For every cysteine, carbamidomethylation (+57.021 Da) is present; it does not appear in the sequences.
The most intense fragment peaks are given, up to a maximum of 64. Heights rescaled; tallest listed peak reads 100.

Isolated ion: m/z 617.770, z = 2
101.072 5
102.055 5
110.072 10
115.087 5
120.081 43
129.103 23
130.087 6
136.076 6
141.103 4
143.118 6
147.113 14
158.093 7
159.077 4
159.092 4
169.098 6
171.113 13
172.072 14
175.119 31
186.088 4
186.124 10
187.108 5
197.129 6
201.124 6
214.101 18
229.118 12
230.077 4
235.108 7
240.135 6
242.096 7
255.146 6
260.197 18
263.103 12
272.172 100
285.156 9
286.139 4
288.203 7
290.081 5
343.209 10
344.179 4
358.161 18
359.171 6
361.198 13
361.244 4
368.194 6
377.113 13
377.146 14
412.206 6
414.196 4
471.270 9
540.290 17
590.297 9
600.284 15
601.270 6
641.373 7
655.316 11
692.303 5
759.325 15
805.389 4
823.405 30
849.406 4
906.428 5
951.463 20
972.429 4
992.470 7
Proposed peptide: FDNVNEEDPR (99%)
Elemental formula: C51H75N15O21
Theoretical neutral mass: 1233.5262 Da
Backbone bonds with an ion: 5 of 9
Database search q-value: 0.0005
Neutral mass: 1233.525 Da
Order not shown by the fragments: F1-D2, N5-D8
Assignments:
102.055  imm E
120.081  imm F
158.093  y1-NH3
175.119  y1
235.108  a2
255.146  y2-NH3
263.103  b2
272.172  y2
377.146  b3
759.325  y6

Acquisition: The sample was sourced from Actinia fragacea. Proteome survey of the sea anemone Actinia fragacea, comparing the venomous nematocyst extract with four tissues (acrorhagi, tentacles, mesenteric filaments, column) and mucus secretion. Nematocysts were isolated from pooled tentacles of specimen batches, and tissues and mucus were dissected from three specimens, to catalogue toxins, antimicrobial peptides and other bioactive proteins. Peptides were generated by digestion with trypsin. These are HCD spectra acquired on Q Exactive HF.